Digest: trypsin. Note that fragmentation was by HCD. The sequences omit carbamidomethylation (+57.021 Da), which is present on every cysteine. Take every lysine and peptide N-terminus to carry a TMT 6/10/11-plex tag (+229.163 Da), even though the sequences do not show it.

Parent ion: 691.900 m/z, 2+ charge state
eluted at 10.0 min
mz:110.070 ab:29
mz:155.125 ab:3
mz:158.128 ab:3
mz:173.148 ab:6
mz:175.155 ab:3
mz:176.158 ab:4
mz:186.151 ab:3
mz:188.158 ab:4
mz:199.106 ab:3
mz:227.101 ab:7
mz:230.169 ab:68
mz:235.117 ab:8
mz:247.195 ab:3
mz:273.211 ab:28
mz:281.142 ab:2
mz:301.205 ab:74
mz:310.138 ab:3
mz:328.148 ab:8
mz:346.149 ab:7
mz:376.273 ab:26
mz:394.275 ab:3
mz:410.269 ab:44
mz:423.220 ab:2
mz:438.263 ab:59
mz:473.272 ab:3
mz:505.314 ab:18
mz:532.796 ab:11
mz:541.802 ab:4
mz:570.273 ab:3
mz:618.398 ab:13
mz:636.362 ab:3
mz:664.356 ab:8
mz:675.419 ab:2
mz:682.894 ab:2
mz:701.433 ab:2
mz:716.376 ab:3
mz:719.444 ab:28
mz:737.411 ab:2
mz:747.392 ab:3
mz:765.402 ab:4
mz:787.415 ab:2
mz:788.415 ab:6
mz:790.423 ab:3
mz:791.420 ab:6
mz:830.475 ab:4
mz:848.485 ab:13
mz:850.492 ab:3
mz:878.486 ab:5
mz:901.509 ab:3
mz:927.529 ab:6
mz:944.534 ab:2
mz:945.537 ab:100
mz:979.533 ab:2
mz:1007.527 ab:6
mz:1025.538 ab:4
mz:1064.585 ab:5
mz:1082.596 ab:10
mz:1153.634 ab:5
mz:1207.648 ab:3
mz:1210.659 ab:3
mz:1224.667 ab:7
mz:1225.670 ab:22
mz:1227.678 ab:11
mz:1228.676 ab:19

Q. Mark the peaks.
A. 376.27 y1 +K; 505.31 y2 +E; 618.40 y3 +L; 719.44 y4 +T; 848.49 y5 +E; 945.54 y6 +P; 473.27 y6 2+; 1082.60 y7 +H; 541.80 y7 2+; 301.21 b1 +A; 438.26 b2 +H; 664.36 b4 +PE; 765.40 b5 +T; 878.49 b6 +L; 1007.53 b7 +E; 701.43 y4-H2O; 830.48 y5-H2O; 927.53 y6-H2O; 1064.59 y7-H2O; 532.80 y7-H2O 2+; 747.39 b5-H2O; 273.21 a1; 410.27 a2; 636.36 a4; 737.41 a5; 850.49 a6; 979.53 a7; 682.89 parent-H2O 2+; 199.11 internal-PE-CO; 227.10 internal-PE; 235.12 internal-HP; 310.14 internal-PET-H2O; 328.15 internal-PET; 570.27 internal-PETLE; 110.07 Imm-H; 230.17 tag ion

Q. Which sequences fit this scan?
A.
1. AHPETLEK | firm

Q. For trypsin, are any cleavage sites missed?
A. No.

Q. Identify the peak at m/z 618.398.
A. m/z 618.398, ion y3, the last 3 residues (LEK), charge 1+.